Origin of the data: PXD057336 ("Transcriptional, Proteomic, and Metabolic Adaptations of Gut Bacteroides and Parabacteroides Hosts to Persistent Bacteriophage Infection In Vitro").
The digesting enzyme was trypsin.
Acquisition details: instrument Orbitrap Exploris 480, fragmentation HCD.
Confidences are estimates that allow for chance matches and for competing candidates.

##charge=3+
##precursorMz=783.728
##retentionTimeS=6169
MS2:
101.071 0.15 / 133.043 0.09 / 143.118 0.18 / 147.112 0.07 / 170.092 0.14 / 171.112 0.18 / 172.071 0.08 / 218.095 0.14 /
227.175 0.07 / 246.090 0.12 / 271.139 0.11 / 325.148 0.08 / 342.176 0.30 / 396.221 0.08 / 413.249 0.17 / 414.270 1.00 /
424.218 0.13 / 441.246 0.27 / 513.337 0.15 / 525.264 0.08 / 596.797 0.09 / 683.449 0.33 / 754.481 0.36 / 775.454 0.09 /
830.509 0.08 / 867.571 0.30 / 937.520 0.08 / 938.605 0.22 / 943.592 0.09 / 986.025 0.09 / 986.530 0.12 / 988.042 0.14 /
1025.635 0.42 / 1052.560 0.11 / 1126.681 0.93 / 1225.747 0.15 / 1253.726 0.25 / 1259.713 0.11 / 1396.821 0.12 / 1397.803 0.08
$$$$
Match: M(ox)AC(cam)PDMTLEQNVLSALGQVKK, probability 0.80 or MAC(cam)PDM(ox)TLEQNVLSALGQVKK, probability 0.10
Neutral mass: 2348.162 Da
Explained peaks, taking the likeliest candidate: 101.071: imm Q; 133.043: imm C(cam); 147.112: y1; 830.509: y8; 943.592: y9; 986.025: y18++; 986.530: y18++ M+1; 1025.635: y10-NH3
Probably co-isolated: AVGNVTSALAGLVPGLK (2+, m/z 783.96): 171.112: b2; 342.176: b4; 414.270: y4; 441.246: b5; 513.337: y5; 683.449: y7; 754.481: y8; 867.571: y9; 938.605: y10; 1126.681: y12; 1225.747: y13; 1396.821: y15